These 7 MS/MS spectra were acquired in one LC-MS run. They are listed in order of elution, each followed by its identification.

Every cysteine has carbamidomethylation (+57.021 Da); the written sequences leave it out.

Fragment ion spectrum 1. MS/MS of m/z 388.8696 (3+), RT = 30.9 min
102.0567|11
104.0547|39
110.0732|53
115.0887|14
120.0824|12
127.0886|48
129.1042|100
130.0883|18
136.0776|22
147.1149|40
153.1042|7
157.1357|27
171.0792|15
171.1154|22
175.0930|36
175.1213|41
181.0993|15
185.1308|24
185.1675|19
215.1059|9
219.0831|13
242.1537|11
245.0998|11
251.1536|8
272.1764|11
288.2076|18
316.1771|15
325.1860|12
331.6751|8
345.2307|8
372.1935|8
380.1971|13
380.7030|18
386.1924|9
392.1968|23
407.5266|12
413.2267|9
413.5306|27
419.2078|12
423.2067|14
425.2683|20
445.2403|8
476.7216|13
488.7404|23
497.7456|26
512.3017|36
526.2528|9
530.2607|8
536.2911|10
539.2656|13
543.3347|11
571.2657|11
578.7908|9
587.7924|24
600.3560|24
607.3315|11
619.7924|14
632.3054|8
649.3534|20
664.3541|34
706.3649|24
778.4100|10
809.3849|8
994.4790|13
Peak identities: [(147.1149, "y1 +K"), (706.3649, "y7"), (419.2078, "y8²⁺ +M"), (476.7216, "y9²⁺ +D"), (526.2528, "y10²⁺ +V"), (129.1042, "y1-H2O"), (130.0883, "y1-NH3"), (185.1675, "a2"), (104.0547, "immonium M")]
Matches:
1. IVDMGGKDAMK (confidence 90%)
Precursor error: +16.4 ppm
Explained intensity: 22%
Observed mass: 1163.587 Da

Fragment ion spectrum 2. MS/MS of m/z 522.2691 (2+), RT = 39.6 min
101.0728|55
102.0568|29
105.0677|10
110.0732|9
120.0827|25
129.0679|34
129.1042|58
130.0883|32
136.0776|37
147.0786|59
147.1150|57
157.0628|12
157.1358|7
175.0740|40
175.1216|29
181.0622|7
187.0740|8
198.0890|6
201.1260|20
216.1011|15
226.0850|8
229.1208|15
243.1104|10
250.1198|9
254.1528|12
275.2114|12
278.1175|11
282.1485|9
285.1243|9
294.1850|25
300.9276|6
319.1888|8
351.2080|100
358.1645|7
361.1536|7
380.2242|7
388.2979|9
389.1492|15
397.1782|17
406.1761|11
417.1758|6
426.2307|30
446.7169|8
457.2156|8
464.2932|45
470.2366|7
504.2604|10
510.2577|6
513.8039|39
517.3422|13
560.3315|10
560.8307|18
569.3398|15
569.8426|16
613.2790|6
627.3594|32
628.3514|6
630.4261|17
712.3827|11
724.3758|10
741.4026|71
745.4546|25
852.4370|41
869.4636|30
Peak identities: [(147.1150, "y1 +K"), (294.1850, "y2 +F"), (351.2080, "y3 +G"), (464.2932, "y4 +I"), (627.3594, "y5 +Y"), (741.4026, "y6 +N"), (869.4636, "y7 +Q"), (175.0740, "b2 +SS"), (417.1758, "b4 +QN"), (129.1042, "y1-H2O"), (130.0883, "y1-NH3"), (724.3758, "y6-NH3"), (852.4370, "y7-NH3"), (470.2366, "y8-NH3²⁺"), (157.0628, "b2-H2O"), (285.1243, "b3-H2O"), (147.0786, "a2"), (198.0890, "int SQ-H2O"), (216.1011, "int SQ"), (243.1104, "int QN"), (250.1198, "int NY-CO"), (278.1175, "int NY"), (406.1761, "int QNY"), (101.0728, "immonium Q"), (120.0827, "immonium F"), (136.0776, "immonium Y")]
Matches:
1. SSQNYIGFK (confidence 99%)
Precursor error: +14.6 ppm
Explained intensity: 61%
Observed mass: 1042.524 Da

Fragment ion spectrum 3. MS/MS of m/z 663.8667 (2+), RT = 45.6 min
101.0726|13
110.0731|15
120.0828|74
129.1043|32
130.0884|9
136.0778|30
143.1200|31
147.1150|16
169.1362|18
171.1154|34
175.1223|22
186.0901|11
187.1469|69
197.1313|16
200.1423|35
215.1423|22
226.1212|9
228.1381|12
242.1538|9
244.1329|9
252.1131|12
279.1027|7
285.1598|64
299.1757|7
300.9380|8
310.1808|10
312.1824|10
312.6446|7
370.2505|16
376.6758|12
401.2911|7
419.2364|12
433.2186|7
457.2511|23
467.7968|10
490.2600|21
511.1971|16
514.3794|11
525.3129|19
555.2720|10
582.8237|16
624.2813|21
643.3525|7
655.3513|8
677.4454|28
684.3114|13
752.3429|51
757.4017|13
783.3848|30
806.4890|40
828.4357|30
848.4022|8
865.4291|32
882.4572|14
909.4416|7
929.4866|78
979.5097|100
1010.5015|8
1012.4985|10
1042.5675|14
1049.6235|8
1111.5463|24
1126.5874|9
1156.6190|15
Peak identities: [(147.1150, "y1 +K"), (310.1808, "y2 +Y"), (457.2511, "y3 +F"), (643.3525, "y5 +SV"), (757.4017, "y6 +N"), (828.4357, "y7 +A"), (929.4866, "y8 +T"), (1042.5675, "y9 +I"), (1156.6190, "y10 +N"), (171.1154, "b2 +VA"), (285.1598, "b3 +N"), (129.1043, "y1-H2O"), (130.0884, "y1-NH3"), (143.1200, "a2"), (655.3513, "precursor-NH3²⁺"), (299.1757, "int ANI"), (120.0828, "immonium F"), (136.0778, "immonium Y")]
Matches:
1. VANITANSVFYK (confidence 99%)
Precursor error: +15.7 ppm
Explained intensity: 36%
Observed mass: 1325.719 Da
Looks chimeric with: NHSGDIQLFPVVENEHR (3+, m/z 664.34): y1 175.1223, b2 252.1131, y2 312.1824, b5 511.1971, y4 555.2720, b6 624.2813, y5 684.3114, b7 752.3429, y6 783.3848, b8 865.4291, y7 882.4572, y8 979.5097, b9 1012.4985, y9 1126.5874

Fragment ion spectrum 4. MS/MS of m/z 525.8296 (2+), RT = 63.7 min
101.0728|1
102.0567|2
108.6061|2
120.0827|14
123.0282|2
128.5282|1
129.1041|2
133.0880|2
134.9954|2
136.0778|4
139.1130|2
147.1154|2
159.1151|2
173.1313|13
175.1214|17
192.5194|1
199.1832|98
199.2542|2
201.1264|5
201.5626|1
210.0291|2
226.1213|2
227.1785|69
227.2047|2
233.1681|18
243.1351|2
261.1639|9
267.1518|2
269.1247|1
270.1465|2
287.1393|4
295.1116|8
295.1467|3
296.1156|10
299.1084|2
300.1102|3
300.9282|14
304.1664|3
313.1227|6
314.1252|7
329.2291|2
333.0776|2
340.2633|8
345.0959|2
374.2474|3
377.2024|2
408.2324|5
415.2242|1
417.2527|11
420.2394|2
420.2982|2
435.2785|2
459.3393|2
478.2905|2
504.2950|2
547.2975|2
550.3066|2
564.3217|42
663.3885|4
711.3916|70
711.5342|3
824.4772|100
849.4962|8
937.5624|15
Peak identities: [(175.1214, "y1 +R"), (304.1664, "y2 +E"), (417.2527, "y3 +I"), (564.3217, "y4 +F"), (711.3916, "y5 +F"), (824.4772, "y6 +L"), (937.5624, "y7 +L"), (227.1785, "b2 +LL"), (340.2633, "b3 +L"), (287.1393, "y2-NH3"), (547.2975, "y4-NH3"), (199.1832, "a2"), (233.1681, "int LF-CO"), (243.1351, "int IE"), (261.1639, "int LF"), (267.1518, "int FF-CO"), (295.1467, "int FF"), (374.2474, "int LLF"), (408.2324, "int LFF"), (102.0567, "immonium E"), (120.0827, "immonium F")]
Matches:
1. LLLFFIER (confidence 99%)
Precursor error: +16.4 ppm
Explained intensity: 78%
Observed mass: 1049.645 Da

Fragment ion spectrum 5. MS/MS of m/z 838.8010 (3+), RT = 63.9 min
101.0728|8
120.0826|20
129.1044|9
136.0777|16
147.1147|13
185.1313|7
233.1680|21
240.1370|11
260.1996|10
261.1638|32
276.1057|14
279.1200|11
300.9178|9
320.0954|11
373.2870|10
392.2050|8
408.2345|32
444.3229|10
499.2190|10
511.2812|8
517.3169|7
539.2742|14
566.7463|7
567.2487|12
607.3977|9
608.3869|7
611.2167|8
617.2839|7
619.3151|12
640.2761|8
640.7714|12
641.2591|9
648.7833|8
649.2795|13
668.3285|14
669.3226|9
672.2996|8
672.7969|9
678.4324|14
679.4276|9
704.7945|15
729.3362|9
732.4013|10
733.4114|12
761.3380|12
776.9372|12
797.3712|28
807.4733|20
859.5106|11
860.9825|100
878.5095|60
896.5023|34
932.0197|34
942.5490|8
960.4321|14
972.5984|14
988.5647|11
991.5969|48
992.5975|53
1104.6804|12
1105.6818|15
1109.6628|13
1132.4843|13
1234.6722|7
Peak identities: [(517.3169, "y5"), (859.5106, "y8 +QTI"), (972.5984, "y9 +L"), (1109.6628, "y10 +H"), (776.9372, "y15²⁺"), (860.9825, "y17²⁺ +PA"), (896.5023, "y18²⁺ +A"), (932.0197, "y19²⁺ +A"), (988.5647, "y20²⁺ +I"), (261.1638, "b2 +LF"), (408.2345, "b3 +F"), (539.2742, "b4 +M"), (233.1680, "a2"), (511.2812, "a4"), (240.1370, "int AAP"), (392.2050, "int FMI"), (499.2190, "int PASGAD"), (101.0728, "immonium Q"), (120.0826, "immonium F")]
Matches:
1. LFFMIAAPASGADLHLQTIAALSR (confidence 99%)
Precursor error: +13.8 ppm
Explained intensity: 39%
Observed mass: 2513.381 Da
Looks chimeric with: M[Oxidation]VHNGIEYGDM[Oxidation]QLIAEAYALLK (3+, m/z 837.76): y1 147.1147, y2 260.1996, y3 373.2870, y4 444.3229, b6 668.3285, y6 678.4324, b7 797.3712, y7 807.4733, y8 878.5095, b8 960.4321, y9 991.5969, y10 1104.6804, b10 1132.4843

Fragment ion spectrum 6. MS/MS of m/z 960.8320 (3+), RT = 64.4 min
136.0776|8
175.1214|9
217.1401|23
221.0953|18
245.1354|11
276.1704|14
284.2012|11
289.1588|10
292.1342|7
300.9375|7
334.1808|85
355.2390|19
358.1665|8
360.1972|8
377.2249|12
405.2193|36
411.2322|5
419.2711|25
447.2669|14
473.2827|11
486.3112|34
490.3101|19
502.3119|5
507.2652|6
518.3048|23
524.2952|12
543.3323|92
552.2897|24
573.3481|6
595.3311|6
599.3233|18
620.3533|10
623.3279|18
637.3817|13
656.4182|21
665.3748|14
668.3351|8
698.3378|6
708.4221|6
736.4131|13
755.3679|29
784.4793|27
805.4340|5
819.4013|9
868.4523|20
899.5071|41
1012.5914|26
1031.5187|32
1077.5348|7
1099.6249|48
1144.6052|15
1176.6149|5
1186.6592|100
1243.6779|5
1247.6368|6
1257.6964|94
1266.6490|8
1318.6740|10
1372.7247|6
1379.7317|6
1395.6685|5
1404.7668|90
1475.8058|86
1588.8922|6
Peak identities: [(411.2322, "y3 +TYK"), (668.3351, "y5 +EQ"), (755.3679, "y6 +S"), (868.4523, "y7 +L"), (1031.5187, "y8 +Y"), (1144.6052, "y9 +L"), (1243.6779, "y10 +V"), (1372.7247, "y11 +E"), (1318.6740, "y22²⁺"), (245.1354, "b2 +ML"), (1395.6685, "b12"), (698.3378, "b12²⁺"), (819.4013, "b14²⁺ +IE"), (1266.6490, "y21-NH3²⁺"), (217.1401, "a2"), (136.0776, "immonium Y")]
Matches:
1. MLSFSTNEIDKEIEVLYLSEQTYK (confidence 90%)
Precursor error: +20.5 ppm
Explained intensity: 15%
Observed mass: 2879.474 Da
Looks chimeric with: YGLIAFASSLDQIGPITR (2+, m/z 961.54): y1 175.1214, b2 221.0953, y2 276.1704, b3 334.1808, b4 447.2669, y4 486.3112, b5 518.3048, y5 543.3323, y6 656.4182, b6 665.3748, b7 736.4131, y7 784.4793, y8 899.5071, y9 1012.5914, y10 1099.6249, y11 1186.6592, y12 1257.6964, y13 1404.7668, y14 1475.8058, y15 1588.8922

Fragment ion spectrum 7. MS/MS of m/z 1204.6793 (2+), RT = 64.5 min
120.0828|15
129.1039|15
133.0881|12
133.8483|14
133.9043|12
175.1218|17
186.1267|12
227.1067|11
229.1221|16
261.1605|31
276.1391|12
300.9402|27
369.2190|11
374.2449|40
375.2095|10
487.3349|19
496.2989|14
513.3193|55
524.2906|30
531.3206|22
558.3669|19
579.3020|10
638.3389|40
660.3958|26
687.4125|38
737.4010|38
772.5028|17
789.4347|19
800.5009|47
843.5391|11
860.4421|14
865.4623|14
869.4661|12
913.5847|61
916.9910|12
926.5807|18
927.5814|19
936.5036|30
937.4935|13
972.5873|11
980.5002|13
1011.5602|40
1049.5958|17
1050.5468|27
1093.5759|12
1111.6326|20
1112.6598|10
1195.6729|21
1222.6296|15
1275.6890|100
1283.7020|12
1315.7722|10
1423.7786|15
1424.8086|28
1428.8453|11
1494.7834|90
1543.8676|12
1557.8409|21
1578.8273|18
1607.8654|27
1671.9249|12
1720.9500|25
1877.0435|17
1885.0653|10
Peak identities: [(261.1605, "y3 +GGK"), (374.2449, "y4 +L"), (487.3349, "y5 +I"), (558.3669, "y6 +A"), (772.5028, "y8 +TL"), (843.5391, "y9 +A"), (972.5873, "y10 +E"), (1315.7722, "y13 +ETL"), (1428.8453, "y14 +L"), (1543.8676, "y15 +D"), (1671.9249, "y16 +Q"), (1885.0653, "y18 +NV"), (1011.5602, "y19²⁺ +H"), (1111.6326, "y21²⁺ +TV"), (524.2906, "b5"), (638.3389, "b6 +N"), (737.4010, "b7 +V"), (865.4623, "b8 +Q"), (980.5002, "b9 +D"), (1093.5759, "b10 +L"), (1222.6296, "b11 +E"), (129.1039, "y1-H2O"), (186.1267, "y2-H2O"), (369.2190, "b4-H2O"), (860.4421, "b16-H2O²⁺"), (916.9910, "b17-H2O²⁺"), (1195.6729, "precursor-H2O²⁺")]
Matches:
1. SVTVHNVQDLETLEATLAILGGK (confidence 99%)
Precursor error: +20.0 ppm
Explained intensity: 35%
Observed mass: 2407.344 Da

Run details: Recorded for this sample: material: bacterial cells; medium: meat simulation medium; time: exponential growth phase. Enzymatic digestion was performed using trypsin. MS/MS on Q Exactive HF-X, fragmentation by HCD.